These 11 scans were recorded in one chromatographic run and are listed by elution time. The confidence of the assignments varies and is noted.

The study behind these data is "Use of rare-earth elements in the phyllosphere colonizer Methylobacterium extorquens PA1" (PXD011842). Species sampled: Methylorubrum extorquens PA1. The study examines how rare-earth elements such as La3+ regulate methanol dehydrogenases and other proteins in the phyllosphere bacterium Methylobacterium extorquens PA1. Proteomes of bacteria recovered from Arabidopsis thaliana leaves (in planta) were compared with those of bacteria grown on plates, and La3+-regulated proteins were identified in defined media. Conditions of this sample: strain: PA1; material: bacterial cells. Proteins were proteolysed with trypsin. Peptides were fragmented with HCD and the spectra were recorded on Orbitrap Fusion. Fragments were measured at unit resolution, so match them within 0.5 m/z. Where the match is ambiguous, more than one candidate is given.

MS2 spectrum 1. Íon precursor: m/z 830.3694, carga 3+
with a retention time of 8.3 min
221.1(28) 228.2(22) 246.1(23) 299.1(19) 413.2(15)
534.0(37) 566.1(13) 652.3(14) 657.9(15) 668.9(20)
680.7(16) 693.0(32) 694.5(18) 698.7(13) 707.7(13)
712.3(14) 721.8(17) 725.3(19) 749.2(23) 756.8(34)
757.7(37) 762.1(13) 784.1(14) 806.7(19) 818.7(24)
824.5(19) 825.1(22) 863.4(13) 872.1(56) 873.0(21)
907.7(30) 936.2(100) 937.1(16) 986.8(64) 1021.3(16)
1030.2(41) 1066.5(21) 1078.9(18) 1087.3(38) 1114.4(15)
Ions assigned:
1066.5: y11
534.0: y11²⁺
693.0: y15²⁺
721.8: y16²⁺ +G
756.8: y17²⁺ +A
872.1: y19²⁺ +N[+0.9840]D
907.7: y20²⁺ +A
936.2: y21²⁺ +G
986.8: y22²⁺ +T
1030.2: y23²⁺ +S
1087.3: y24²⁺ +N
725.3: y24³⁺
668.9: b16²⁺
825.1: b20²⁺
299.1: b4-H2O
413.2: b5-H2O
228.2: y2-H2O or b3-H2O
246.1: y2 or b3
712.3: b17²⁺ or y16-H2O²⁺
Proposed peptide: SGTANSTGAN[+0.9840]DAGSGSSPGASGKGHEAR [60%]

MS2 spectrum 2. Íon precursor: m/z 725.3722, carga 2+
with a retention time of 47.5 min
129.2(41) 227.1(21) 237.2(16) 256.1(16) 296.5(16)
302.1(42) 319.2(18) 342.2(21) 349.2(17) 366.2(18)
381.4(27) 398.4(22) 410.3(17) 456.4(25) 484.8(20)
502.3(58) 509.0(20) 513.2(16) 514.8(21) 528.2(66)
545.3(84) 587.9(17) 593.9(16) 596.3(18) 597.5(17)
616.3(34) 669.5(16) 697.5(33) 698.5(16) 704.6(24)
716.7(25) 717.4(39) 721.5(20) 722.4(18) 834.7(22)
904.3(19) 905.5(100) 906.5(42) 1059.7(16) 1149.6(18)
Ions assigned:
319.2: y2 +K[+43.0058]E
545.3: y4 +PE
616.3: y5 +A
237.2: b2 +HV
721.5: b7
905.5: b9 +IA
302.1: y2-NH3
484.8: y8-H2O²⁺
716.7: parent-H2O²⁺
906.5: b9 M+1
Proposed peptide: HVGGLEQIAPEK[+43.0058]E [40%]

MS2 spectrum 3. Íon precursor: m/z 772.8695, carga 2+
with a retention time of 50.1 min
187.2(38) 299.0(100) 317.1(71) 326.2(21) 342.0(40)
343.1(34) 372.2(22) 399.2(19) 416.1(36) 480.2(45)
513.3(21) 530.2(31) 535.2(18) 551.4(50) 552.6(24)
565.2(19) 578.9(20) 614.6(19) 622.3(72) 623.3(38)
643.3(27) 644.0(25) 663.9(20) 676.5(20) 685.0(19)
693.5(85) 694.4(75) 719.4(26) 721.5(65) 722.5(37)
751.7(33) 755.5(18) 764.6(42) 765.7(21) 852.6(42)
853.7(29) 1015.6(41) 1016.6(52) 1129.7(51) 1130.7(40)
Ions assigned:
187.2: y2 +PA
551.4: y5 +AHR
622.3: y6 +A
721.5: y7 +V
852.6: y8 +M
1015.6: y9 +Y
1129.7: y10 +N
565.2: y10²⁺
643.3: y12²⁺ +GV
317.1: b3 +[+43.0058]-DTG
416.1: b4 +V
530.2: b5 +N
326.2: y3-NH3
685.0: y13-H2O²⁺
399.2: b4-NH3
513.3: b5-NH3
552.6: y5 M+1
623.3: y6 M+1
722.5: y7 M+1
853.7: y8 M+1
1130.7: y10 M+1
Proposed peptide: [+43.0058]-DTGVNYMVAAHRPA [75%]

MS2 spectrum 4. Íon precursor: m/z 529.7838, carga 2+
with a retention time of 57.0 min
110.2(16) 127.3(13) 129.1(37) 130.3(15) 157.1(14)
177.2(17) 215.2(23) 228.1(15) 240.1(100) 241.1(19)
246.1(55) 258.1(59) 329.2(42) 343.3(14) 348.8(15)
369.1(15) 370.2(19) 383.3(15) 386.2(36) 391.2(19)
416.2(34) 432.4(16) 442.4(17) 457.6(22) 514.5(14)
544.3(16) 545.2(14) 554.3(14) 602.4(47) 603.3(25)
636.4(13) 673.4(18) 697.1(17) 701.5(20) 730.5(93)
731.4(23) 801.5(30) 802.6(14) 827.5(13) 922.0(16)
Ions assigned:
246.1: y2 +AR
432.4: y4 +AD
602.4: y6 +GI
673.4: y7 +A
730.5: y8 +G
801.5: y9 +A
258.1: b2 +[+43.0058]-TL
329.2: b3 +A
386.2: b4 +G
514.5: b6 +AG
157.1: y1-H2O
228.1: y2-H2O
240.1: b2-H2O
603.3: y6 M+1
731.4: y8 M+1
802.6: y9 M+1
Proposed peptide: [+43.0058]-TLAGAGIADAR [90%]
Formula: C43H75N15O16

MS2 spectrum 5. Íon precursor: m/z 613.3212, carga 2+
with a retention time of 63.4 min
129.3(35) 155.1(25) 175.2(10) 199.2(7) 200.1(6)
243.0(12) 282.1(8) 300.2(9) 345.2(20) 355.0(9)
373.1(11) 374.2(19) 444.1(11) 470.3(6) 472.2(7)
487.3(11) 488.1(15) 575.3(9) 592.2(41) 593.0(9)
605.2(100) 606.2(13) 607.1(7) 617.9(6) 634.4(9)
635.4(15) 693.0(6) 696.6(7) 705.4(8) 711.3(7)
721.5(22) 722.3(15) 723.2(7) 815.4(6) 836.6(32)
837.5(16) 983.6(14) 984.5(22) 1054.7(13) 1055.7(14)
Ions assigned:
175.2: y1 +R
374.2: y4 +GAA
634.4: y6 +FI
721.5: y7 +S
836.6: y8 +D
983.6: y9 +F
1054.7: y10 +A
243.0: b2 +[+43.0058]-KA
592.2: b5 +FDS
300.2: y3-NH3
470.3: y5-NH3
373.1: b3-NH3
488.1: b4-NH3
575.3: b5-NH3
711.3: a6
487.3: y5 or b4-H2O
605.2: parent-NH3²⁺
593.0: b5 M+1
837.5: y8 M+1
Proposed peptide: [+43.0058]-KAFDSFIGAAR [70%] or K[+43.0058]AFDSFIGAAR [15%]
These differ only in where the modification sits.

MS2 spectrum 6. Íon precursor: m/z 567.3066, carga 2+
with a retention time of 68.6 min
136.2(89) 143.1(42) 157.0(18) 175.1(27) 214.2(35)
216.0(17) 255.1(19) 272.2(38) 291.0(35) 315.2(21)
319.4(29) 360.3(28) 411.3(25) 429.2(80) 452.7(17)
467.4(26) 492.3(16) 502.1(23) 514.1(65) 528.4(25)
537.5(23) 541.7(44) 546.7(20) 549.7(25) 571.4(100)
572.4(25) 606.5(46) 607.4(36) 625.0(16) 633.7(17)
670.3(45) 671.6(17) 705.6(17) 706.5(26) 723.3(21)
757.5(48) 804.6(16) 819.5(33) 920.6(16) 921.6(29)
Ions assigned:
175.1: y1 +R
492.3: y4 +FAV
606.5: y5 +N
705.6: y6 +V
819.5: y7 +N
920.6: y8 +T
214.2: b2 +[+43.0058]-AV
315.2: b3 +T
429.2: b4 +N
528.4: b5 +V
411.3: b4-H2O
Proposed peptide: [+43.0058]-AVTNVNFAVR [85%]
Formula: C49H80N16O15

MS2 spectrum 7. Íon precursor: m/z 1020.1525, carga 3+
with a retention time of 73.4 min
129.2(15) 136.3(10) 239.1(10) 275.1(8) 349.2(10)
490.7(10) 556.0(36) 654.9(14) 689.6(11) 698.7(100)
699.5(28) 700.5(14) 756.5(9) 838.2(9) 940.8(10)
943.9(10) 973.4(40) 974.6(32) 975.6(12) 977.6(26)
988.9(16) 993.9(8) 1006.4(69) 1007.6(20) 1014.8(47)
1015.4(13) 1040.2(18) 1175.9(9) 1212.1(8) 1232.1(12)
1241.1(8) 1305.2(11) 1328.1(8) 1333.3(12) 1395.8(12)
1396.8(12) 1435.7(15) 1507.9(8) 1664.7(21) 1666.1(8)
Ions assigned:
275.1: y2 +QK
973.4: y9
556.0: y10²⁺ +H
1395.8: y13 +PST
698.7: y13²⁺
1040.2: y19²⁺
1175.9: y22²⁺ +GDV
490.7: b9²⁺
1435.7: b13
1328.1: b25²⁺
129.2: y1-H2O
1212.1: b22-NH3²⁺ or b22-H2O²⁺
136.3: Y immonium
1396.8: y13 M+1
Proposed peptide: [+43.0058]-STYGKEGDVLNLDIDPSTHPAWTGGEQK [25%] or STYGK[+43.0058]EGDVLNLDIDPSTHPAWTGGEQK [10%]
These differ only in where the modification sits.

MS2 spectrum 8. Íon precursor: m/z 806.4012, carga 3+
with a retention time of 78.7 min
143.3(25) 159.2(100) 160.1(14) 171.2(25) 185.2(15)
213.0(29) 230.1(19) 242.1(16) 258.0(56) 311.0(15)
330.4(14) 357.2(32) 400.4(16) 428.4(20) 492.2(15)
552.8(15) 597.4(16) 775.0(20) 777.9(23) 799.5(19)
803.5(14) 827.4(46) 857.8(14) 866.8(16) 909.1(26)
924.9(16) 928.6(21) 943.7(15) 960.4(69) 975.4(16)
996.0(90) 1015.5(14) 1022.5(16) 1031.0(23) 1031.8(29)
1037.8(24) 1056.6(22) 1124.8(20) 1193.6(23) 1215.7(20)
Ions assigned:
827.4: y7
1056.6: y10 +GGN[+0.9840]
1193.6: y11 +H
597.4: y11²⁺
960.4: y18²⁺
1031.0: y20²⁺ +AA
171.2: b2 +VA
357.2: b3 +W
428.4: b4 +A
799.5: b8
143.3: a2
400.4: a4 or b8²⁺
159.2: W immonium
Proposed peptide: VAWAAADNALQIHGGN[+0.9840]GFALEYK [85%]
Formula: C110H161N29O33

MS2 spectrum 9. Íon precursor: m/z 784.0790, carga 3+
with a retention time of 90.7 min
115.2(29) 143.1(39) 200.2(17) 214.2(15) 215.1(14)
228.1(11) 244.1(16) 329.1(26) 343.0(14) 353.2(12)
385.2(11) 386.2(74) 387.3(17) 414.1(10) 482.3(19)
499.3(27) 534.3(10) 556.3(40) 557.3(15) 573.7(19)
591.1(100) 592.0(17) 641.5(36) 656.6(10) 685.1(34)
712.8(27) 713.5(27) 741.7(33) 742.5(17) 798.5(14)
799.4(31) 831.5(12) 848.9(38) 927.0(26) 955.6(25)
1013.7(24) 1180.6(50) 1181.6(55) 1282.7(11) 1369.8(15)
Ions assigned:
482.3: y4
799.4: y7 +MAD
955.6: y9 +GV
1180.6: y11 +PQ
591.1: y11²⁺
641.5: y12²⁺ +T
685.1: y13²⁺ +S
741.7: y14²⁺ +I
848.9: y16²⁺ +TI
143.1: b1 +[+43.0058]-V
214.2: b2 +A
329.1: b3 +D
386.2: b4 +G
499.3: b5 +L
556.3: b6 +G
228.1: y2-H2O
115.2: a1
387.3: b4 M+1
557.3: b6 M+1
Proposed peptide: [+43.0058]-VADGLGVTIISTPQGVMADHVAR [90%]
Formula: C100H168N30O33S

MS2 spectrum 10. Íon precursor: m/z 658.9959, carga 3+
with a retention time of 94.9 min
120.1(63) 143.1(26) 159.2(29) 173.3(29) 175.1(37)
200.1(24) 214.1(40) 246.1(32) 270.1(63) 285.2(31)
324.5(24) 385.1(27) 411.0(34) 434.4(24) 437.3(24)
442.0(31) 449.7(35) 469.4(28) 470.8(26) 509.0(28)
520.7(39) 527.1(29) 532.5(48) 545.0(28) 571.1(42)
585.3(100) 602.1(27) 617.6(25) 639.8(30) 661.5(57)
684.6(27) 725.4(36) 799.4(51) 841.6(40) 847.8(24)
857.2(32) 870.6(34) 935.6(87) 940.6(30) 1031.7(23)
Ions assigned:
175.1: y1 +R
246.1: y2 +A
585.3: y5 +PLE
684.6: y6 +V
799.4: y7 +D
870.6: y8 +A
385.1: b3 +[+43.0058]-GHF
661.5: b5 +FE
470.8: b8-H2O²⁺
120.1: F immonium
Proposed peptide: [+43.0058]-GHFFEPTVFADVPLEAR [85%]
Formula: C92H131N23O26

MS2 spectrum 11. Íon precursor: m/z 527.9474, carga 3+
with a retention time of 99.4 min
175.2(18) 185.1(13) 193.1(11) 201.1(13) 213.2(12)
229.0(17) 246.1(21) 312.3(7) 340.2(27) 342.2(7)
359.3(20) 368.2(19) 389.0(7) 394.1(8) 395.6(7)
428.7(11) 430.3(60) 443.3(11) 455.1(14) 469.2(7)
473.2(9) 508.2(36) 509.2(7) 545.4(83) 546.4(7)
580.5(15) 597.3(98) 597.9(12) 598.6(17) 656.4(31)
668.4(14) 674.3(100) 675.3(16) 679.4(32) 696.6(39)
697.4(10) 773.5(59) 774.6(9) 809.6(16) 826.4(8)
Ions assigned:
175.2: y1 +R
246.1: y2 +A
359.3: y3 +I
430.3: y4 +A
545.4: y5 +D
674.3: y6 +E
773.5: y7 +V
368.2: b2 +[+57.0215]-YF
597.3: b5 +SAA
809.6: b7 +VL
342.2: y3-NH3
656.4: y6-H2O
508.2: b4-H2O
193.1: a1
340.2: a2
668.4: a6
455.1: b8²⁺ or b3
509.2: b4-H2O M+1
546.4: y5 M+1
675.3: y6 M+1
774.6: y7 M+1
Proposed peptide: [+57.0215]-YFSAAVLVEDAIAR [75%]